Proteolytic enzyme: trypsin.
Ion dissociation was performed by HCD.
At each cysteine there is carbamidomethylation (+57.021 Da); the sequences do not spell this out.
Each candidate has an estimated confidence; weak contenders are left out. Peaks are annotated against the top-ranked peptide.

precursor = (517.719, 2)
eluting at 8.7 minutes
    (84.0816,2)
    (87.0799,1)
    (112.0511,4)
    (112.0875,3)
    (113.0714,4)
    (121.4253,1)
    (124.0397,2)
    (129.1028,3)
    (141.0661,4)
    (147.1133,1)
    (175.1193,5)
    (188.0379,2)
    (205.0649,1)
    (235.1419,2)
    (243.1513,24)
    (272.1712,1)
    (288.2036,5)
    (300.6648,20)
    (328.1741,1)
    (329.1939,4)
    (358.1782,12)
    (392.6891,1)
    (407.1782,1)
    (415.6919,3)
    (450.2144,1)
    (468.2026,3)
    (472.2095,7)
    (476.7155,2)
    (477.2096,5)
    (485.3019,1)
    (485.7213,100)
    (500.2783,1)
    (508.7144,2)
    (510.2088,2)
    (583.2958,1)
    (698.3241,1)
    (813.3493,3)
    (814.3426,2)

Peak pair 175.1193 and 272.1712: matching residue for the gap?
The spacing comes out at 97.0519. That corresponds to proline (P), residue mass 97.0528.

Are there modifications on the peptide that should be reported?
Yes, this peptide carries oxidation on M2.

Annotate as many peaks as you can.
y1 +R = 175.1193, y2 +P = 272.1712, y3 +G = 329.1939, y4(2+) +R = 243.1513, y5(2+) +D = 300.6648, y6(2+) +D = 358.1782, y7(2+) +D = 415.6919, b2 +GM[Oxidation] = 205.0649, y5-NH3 = 583.2958, y6-NH3 = 698.3241, y7-NH3 = 813.3493, y7-NH3(2+) = 407.1782, b2-CH4SO = 141.0661, precursor-CH4SO(2+) = 485.7213, precursor-H2O(2+) = 508.7144, R-NH3 immonium = 112.0875

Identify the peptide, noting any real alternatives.
GM[Oxidation]DDDRGPR, probability 0.99

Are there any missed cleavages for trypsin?
1, located after R6.

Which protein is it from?
Eukaryotic translation initiation factor 3 subunit A (EIF3A, Q14152), residues 961 to 969.

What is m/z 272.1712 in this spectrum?
That's y2 at m/z 272.1712, in other words the last 2 residues (PR), charge 1+.

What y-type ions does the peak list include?
y1, y2, y3, y4, y5, y6 and y7.